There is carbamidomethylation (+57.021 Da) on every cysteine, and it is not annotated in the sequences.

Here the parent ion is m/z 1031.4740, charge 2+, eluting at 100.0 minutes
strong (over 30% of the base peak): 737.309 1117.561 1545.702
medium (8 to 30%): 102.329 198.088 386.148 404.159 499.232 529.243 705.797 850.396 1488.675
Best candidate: GMNTIGPNCPGIITAEECK (prob. 90%)
Modified residues: only the fixed ones; Elemental formula: C84H140N24O30S3; Calculated mass: 2060.9329 Da; Precursor mass error: +0.2 ppm; Share of listed intensity explained: 85%; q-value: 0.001; Source protein: Succinate--CoA ligase [ADP-forming] subunit alpha (sucD, B9L5I5); Position in protein: 116-134; Precursor neutral mass: 2060.933 Da; Residues whose order the peaks leave open: G1-T4, P7-C9, P10-I12, T14-K19
Fragment assignments: b4-H2O (386.15); b4 (404.16); b5-H2O (499.23); y6 (737.31); y7 (850.40); y10 (1117.56); y13 (1488.68); y14 (1545.70)

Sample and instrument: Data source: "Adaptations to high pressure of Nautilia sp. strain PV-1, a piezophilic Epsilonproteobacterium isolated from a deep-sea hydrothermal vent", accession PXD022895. The sample was sourced from Nautilia sp. PV-1. The study examines how hydrostatic pressure affects protein expression in a piezophilic, thermophilic, chemolithoautotrophic deep-sea vent bacterium. Cells were grown in a high-pressure continuous culture at high pressure (20 MPa) and low pressure, and in low-pressure batch culture, and compared by label-free spectral-counting proteomics with two biological and two technical replicates. Sample conditions: strain: PV-1; material: cells; genome: NZ_CP026530. The protease here was trypsin. The instrument in this experiment was Q Exactive HF.